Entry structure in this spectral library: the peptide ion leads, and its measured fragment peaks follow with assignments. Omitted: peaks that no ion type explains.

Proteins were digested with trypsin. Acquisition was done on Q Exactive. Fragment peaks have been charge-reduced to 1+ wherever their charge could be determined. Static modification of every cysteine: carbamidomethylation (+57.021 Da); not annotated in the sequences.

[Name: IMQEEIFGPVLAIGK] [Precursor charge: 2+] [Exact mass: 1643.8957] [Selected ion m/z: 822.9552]
m/e;intensity;Ion
901.547;100;y9+
754.477;88;y8+
204.133;70;y2+
217.136;70;a2+
169.133;60;internal PV-CO
101.071;47;immonium Q
260.105;40;internal MQ
388.253;40;y4+
387.150;37;internal QEE
1014.621;35;y10+
129.102;33;y1-H2O+
258.108;29;internal QE
317.217;29;y3+
120.080;28;immonium F
241.080;27;internal EE-H2O
1382.755;25;y13-H2O+
245.131;25;b2+
697.456;24;y7+
631.271;22;b5+
373.188;21;b3+
501.336;20;y5+
389.147;20;internal MQE
104.053;19;immonium M
197.128;19;internal PV
147.113;18;y1+
372.176;17;internal EEI
551.352;15;internal PVLAIG
240.097;14;internal QE-H2O
502.229;12;b4+
254.149;11;internal GPV
369.139;10;internal QEE-H2O
381.248;10;internal PVLA
1272.704;10;y12+
230.113;10;internal QE-CO
102.055;9;immonium E
186.123;9;y2-H2O+
367.233;9;internal GPVL
310.211;8;internal PVL
354.166;8;internal EEI-H2O
1143.661;8;y11+
259.091;8;internal EE
130.086;7;y1-NH3+
Reliability: near certain, 99%

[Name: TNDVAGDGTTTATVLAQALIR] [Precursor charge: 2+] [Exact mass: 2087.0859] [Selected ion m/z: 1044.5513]
m/e;intensity;Ion
331.124;100;b3+
784.500;32;y7+
984.617;27;y9+
671.416;26;y6+
216.097;25;b2+
1257.749;22;y12+
1156.696;21;y11+
1055.651;20;y10+
1587.866;19;y16+
1415.816;16;y14+
883.567;16;y8+
175.118;16;y1+
600.379;15;y5+
430.191;15;b4+
472.323;12;y4+
1658.894;12;y17+
314.097;9;b3-NH3+
313.114;9;b3-H2O+
401.284;9;y3+
230.076;8;internal ND
501.225;7;b5+
329.144;7;internal NDV
288.203;7;y2+
413.162;7;b4-NH3+
187.107;6;internal DV-CO
483.218;5;b5-H2O+
484.206;5;b5-NH3+
412.180;5;b4-H2O+
215.102;4;internal DV
286.137;4;internal DVA
473.232;3;a5+
129.065;3;internal AG
198.088;3;b2-H2O+
400.181;2;internal NDVA
343.159;2;internal DVAG
173.092;2;internal TA
199.071;2;b2-NH3+
201.123;2;internal TV
244.093;2;internal AGD
813.326;2;b9-H2O+
656.252;1;b7-NH3+
558.253;1;b6+
Reliability: near certain, 98%

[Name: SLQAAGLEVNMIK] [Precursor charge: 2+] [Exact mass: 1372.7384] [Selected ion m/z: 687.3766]
m/e;intensity;Ion
173.128;100;a2+
101.071;61;immonium Q
903.493;50;y8+
201.123;39;b2+
974.529;37;y9+
147.112;28;y1+
1155.611;26;y11-H2O+
329.181;25;b3+
733.389;23;y6+
200.103;21;internal QA
505.282;18;y4+
1045.572;17;y10+
604.344;15;y5+
129.102;15;y1-H2O+
400.218;14;b4+
130.086;14;y1-NH3+
242.149;13;internal LQ
343.160;10;internal EVN
172.108;10;internal QA-CO
846.470;8;y7+
260.196;7;y2+
171.112;6;internal GL
382.207;6;b4-H2O+
391.236;6;y3+
359.173;5;internal NMI
214.117;5;internal VN
246.089;4;internal NM
143.117;4;internal GL-CO
129.066;4;internal AG
311.168;4;b3-H2O+
300.155;3;internal GLE
183.112;3;b2-H2O+
104.052;3;immonium M
325.151;3;internal EVN-H2O
488.255;3;y4-NH3+
Reliability: near certain, 99%